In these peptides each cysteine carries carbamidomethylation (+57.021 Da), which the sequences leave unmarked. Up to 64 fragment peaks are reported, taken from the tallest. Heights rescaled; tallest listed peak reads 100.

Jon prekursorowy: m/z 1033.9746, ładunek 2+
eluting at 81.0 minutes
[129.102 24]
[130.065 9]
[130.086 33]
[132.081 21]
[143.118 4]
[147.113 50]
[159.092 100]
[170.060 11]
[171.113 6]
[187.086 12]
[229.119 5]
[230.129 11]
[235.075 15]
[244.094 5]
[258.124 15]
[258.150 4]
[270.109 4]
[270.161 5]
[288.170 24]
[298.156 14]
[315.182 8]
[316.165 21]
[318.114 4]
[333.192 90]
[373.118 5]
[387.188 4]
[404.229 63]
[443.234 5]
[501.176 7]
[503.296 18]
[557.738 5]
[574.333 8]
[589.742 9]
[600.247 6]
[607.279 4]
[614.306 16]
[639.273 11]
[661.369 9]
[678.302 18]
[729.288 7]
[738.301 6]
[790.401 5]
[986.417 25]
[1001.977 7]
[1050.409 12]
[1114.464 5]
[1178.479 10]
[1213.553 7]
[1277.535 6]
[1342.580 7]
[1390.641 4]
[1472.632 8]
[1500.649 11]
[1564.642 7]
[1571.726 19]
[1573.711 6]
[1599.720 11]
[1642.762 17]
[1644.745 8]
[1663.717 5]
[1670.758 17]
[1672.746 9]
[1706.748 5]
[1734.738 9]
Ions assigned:
m/z 147.113: y1
m/z 333.192: y2
m/z 404.229: y3
m/z 503.296: y4
m/z 574.333: y5
m/z 661.369: y6
m/z 790.401: y7
m/z 235.075: b2
m/z 678.302: b5
m/z 1050.409: b8
m/z 1178.479: b9
m/z 589.742: b9++
m/z 1277.535: b10
m/z 639.273: b10++
m/z 1564.642: b13
m/z 1663.717: b14
m/z 1734.738: b15
m/z 129.102: y1-H2O
m/z 130.086: y1-NH3
m/z 315.182: y2-H2O
m/z 316.165: y2-NH3
m/z 318.114: b3-H2O
m/z 614.306: b5-CH4SO
m/z 986.417: b8-CH4SO
m/z 1114.464: b9-CH4SO
m/z 1342.580: b11-CH4SO
m/z 738.301: b12-H2O++
m/z 1500.649: b13-CH4SO
m/z 1599.720: b14-CH4SO
m/z 1670.758: b15-CH4SO
m/z 1001.977: precursor-CH4SO++
m/z 143.118: int(AV-CO)
m/z 171.113: int(AV)
m/z 229.119: int(VE)
m/z 230.129: int(AW-CO)
m/z 244.094: int(DQ)
m/z 258.124: int(AW)
m/z 373.118: int(PCD)
m/z 387.188: int(VESA)
m/z 501.176: int(PCDQ)
m/z 600.247: int(PCDQV)
m/z 729.288: int(PCDQVE)
m/z 159.092: imm. W
Match: M[Oxidation]STWRPCDQVESAVAWK
ID confidence: almost certain, 99%
PTMs: oxidation on M1
Molecular formula: C89H135N25O28S2
Calculated monoisotopic mass: 2065.9350 Da
From protein: Transketolase (tktA, B4EUH6)
Peptide ends: one end was not made by the enzyme
Residues the ladder does not order: M1-S2, T3-R5, P6-D8

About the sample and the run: Organisms in this study: Candida albicans and Proteus mirabilis HI4320. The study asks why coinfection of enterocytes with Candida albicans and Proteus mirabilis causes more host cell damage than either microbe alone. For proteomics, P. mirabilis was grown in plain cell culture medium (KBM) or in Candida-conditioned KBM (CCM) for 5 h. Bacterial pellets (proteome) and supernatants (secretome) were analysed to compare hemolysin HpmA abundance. Conditions of this sample: strain: HI4320; medium: KBM cell culture medium; treatment: none (unconditioned medium); time: 5 h. Proteins were proteolysed with trypsin. These spectra were measured on Q Exactive HF.